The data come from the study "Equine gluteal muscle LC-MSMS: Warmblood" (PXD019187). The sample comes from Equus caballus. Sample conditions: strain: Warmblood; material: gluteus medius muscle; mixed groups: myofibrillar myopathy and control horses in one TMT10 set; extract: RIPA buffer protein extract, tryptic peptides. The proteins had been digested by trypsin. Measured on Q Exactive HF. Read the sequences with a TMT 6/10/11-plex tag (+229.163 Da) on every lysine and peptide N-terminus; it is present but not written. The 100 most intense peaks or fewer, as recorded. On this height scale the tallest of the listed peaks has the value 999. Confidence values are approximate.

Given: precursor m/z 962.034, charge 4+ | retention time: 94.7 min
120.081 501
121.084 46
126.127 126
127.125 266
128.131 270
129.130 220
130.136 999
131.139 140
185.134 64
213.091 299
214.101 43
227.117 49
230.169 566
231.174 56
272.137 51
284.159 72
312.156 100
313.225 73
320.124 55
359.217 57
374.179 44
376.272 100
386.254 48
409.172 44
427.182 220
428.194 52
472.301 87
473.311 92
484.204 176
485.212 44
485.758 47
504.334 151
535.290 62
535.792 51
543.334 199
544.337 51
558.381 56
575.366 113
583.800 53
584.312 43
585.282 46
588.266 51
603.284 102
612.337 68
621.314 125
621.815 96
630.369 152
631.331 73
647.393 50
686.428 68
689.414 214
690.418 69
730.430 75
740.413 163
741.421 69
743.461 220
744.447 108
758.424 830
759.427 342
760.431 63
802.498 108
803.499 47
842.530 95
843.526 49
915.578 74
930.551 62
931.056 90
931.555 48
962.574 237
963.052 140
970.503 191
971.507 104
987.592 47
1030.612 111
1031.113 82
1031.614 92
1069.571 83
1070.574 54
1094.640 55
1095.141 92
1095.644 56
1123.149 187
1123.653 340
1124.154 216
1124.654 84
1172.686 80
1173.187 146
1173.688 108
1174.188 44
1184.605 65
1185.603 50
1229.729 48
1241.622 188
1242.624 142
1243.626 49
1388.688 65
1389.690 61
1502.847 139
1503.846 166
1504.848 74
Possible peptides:
* ELASQPDVDGFLVGGASLKPEFVDIINAKQ (0.99)
Molecular formula: C166[13C]12H285N38[15N]3O52 | Theoretical neutral mass: 3844.1231 Da | Explained intensity: 77% | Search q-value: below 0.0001
Fragment annotation: imm(F) at 120.081, imm(F) 13C at 121.084, reporter at 126.127, reporter at 127.125, reporter at 128.131, reporter at 129.130, reporter at 130.136, reporter at 131.139, tag ion at 230.169, tag ion 13C at 231.174, internal PDV at 312.156, internal DGF at 320.124, b1 at 359.217, internal PDVD at 427.182, b2 at 472.301, internal PDVDG at 484.204, internal PDVDG 13C at 485.212, y2 at 504.334, b3 at 543.334, b3 13C at 544.337, internal SLK at 558.381, y3 at 575.366, internal PEFVD at 588.266, b4 at 630.369, y4 at 689.414, y4 13C at 690.418, a5 at 730.430, b5-H2O at 740.413, b5-H2O 13C at 741.421, b5 at 758.424, b5 13C at 759.427, b5 13C2 at 760.431, y5 at 802.498, y5 13C at 803.499, y6 at 915.578, y12(2+) at 930.551, y12(2+) 13C at 931.056, y12(2+) 13C2 at 931.555, b7 at 970.503, b7 13C at 971.507, y7 at 1030.612, y7 13C at 1031.614, b8 at 1069.571, b8 13C at 1070.574, y16(2+) at 1094.640, y16(2+) 13C at 1095.141, y16(2+) 13C2 at 1095.644, y17(2+) at 1123.149, y17(2+) 13C at 1123.653, y17(2+) 13C2 at 1124.154, y17(2+) 13C3 at 1124.654, y18(2+) at 1172.686, y18(2+) 13C at 1173.187, y18(2+) 13C2 at 1173.688, y18(2+) 13C3 at 1174.188, b9 at 1184.605, b9 13C at 1185.603, b10 at 1241.622, b10 13C at 1242.624, b10 13C2 at 1243.626, b11 at 1388.688, b11 13C at 1389.690, y11 at 1502.847, y11 13C at 1503.846, y11 13C2 at 1504.848